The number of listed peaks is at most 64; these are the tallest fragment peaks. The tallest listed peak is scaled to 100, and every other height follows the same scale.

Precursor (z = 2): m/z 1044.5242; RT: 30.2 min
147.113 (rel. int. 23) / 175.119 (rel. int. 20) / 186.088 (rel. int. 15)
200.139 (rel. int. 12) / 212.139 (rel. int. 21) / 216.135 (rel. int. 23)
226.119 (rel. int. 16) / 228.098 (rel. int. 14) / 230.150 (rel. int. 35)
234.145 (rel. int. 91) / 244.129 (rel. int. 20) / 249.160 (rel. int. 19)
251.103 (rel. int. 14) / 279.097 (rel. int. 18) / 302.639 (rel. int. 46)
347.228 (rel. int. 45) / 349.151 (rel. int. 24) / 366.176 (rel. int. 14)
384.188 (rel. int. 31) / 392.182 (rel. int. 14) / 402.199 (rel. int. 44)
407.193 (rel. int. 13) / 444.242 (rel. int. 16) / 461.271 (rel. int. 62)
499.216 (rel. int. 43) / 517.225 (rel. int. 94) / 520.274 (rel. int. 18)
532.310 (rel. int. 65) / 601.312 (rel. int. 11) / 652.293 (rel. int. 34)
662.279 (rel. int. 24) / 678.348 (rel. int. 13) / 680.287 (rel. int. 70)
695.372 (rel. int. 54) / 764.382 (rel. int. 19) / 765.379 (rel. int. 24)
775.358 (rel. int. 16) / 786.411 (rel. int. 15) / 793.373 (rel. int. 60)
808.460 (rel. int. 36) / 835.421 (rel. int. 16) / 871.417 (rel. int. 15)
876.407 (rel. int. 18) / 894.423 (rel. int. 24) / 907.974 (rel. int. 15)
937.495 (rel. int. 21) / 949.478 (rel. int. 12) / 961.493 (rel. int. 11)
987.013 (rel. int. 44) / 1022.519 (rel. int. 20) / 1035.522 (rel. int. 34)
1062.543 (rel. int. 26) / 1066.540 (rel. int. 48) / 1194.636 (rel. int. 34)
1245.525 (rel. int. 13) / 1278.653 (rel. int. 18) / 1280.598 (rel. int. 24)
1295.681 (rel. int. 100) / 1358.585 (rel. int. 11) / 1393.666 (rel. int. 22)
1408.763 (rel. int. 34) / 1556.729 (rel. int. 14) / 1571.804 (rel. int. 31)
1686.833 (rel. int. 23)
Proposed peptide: DGTKDYITKEELYANLSK 99%
Mods: none
Elemental formula: C92H146N22O33
Monoisotopic mass: 2087.0423 Da
Mass error: -4.0 ppm
Matched intensity: 87%
Backbone bonds with an ion: 16 of 17
Protein: Spectrin alpha actinin (EmuJ_000151600, A0A087VZH0)
Protein's organism: Echinococcus multilocularis
Measured neutral mass: 2087.034 Da
Matched peaks:
147.113,y1
234.145,y2
347.228,y3
461.271,y4
532.310,y5
695.372,y6
808.460,y7
937.495,y8
1066.540,y9
1194.636,y10
1295.681,y11
1408.763,y12
1571.804,y13
786.411,y13++
1686.833,y14
907.974,y15++
987.013,y17++
402.199,b4
517.225,b5
680.287,b6
793.373,b7
894.423,b8
1022.519,b9
1280.598,b11
1393.666,b12
1556.729,b13
871.417,b15++
216.135,y2-H2O
444.242,y4-NH3
678.348,y6-NH3
1278.653,y11-NH3
835.421,y14-NH3++
384.188,b4-H2O
499.216,b5-H2O
662.279,b6-H2O
775.358,b7-H2O
876.407,b8-H2O
652.293,a6
765.379,a7
1035.522,p-H2O++
186.088,internal-AN
212.139,internal-TK-H2O
230.150,internal-TK
244.129,internal-KD
251.103,internal-DY-CO
279.097,internal-DY
349.151,internal-YAN
392.182,internal-DYI
407.193,internal-KDY
520.274,internal-KDYI

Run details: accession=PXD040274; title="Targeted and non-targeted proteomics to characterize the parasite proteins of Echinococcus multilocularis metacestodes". The sample material stems from Echinococcus multilocularis. Experimental condition: material: metacestode vesicle tissue; method: nanoLC C18, Q Exactive, data-dependent label-free. Enzyme: trypsin. Fragmentation was done with HCD.